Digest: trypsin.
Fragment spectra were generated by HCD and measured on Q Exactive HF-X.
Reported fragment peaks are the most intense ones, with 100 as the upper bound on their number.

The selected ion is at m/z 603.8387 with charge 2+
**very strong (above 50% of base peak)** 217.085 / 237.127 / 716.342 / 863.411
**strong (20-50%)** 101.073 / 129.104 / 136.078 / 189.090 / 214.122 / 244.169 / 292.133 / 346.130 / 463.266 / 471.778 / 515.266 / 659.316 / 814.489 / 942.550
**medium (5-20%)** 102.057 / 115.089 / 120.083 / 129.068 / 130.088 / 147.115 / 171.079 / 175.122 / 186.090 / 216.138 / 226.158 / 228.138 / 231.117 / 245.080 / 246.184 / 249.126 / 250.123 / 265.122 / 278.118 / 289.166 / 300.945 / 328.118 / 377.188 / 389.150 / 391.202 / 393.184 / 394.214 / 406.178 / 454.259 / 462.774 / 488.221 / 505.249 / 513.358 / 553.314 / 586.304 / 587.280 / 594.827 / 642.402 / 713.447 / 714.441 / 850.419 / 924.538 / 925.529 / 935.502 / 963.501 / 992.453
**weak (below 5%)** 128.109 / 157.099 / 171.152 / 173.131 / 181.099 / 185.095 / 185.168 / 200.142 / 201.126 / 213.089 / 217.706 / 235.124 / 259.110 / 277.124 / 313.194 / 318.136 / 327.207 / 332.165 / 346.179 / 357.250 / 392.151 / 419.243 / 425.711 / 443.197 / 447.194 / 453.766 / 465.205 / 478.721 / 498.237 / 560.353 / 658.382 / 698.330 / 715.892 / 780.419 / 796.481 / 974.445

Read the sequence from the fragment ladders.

Precursor: m/z 603.8387; charge: 2+; neutral mass: 1205.663 Da.

In the y series, reading runs from the C-terminus and begins at water plus a proton (19.018):
y1 147.115: +128.097 = K
y2 244.169: +97.054 = P
y3 357.250: +113.081 = L/I
y4 513.358: +156.108 = R
y5 642.402: +129.044 = E
y6 713.447: +71.045 = A
y7 814.489: +101.042 = T
y8 942.550: +128.061 = Q
Mass difference, last y ion to MH+: 264.12 = perhaps T + Y (order unknown)

b series, N-terminal end first, starting from the mass of a proton (1.007):
b2 265.122: +264.115 = perhaps T + Y (order unknown)
b3 393.184: +128.062 = Q
b ion 850.419: +457.235 = a gap, left open
b ion 963.501: +113.082 = L/I
How far from the last b ion to MH+ minus water? 225.16 = perhaps K + P (order unknown)

The steps fix [264.115 Da]QTAERLPK, where a mass stands for residues that they leave open. Read L as L or I.

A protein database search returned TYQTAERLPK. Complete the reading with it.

TY accounts for the 264.115 gap (calc. 264.111).
Calculated mass 1205.640 Da; observed 1205.663 Da.

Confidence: near certain, 99%
Annotation:
Imm-Q	101.07
Imm-E	102.06
y1-18	129.10
y1-17	130.09
Imm-Y	136.08
y1	147.12
y2-18	226.16
a2	237.13
y2	244.17
b2	265.12
y5-17^2+	313.19
y3	357.25
b3	393.18
b7^2+	425.71
y8-18^2+	462.77
y8-17^2+	463.27
y8^2+	471.78
y4	513.36
y9^2+	553.31
precursor-18^2+	594.83
y5	642.40
y6	713.45
y7-18	796.48
y7	814.49
b7	850.42
y8-18	924.54
y8-17	925.53
a8	935.50
y8	942.55
b8	963.50
Probably mixed in: TDEFGGSPENR, 2+, precursor 604.77. Ions: y1 175.12, b2 217.09, y2 289.17, b3 346.13, y4 515.27, y6 659.32, y7 716.34, y8 863.41, y9 992.45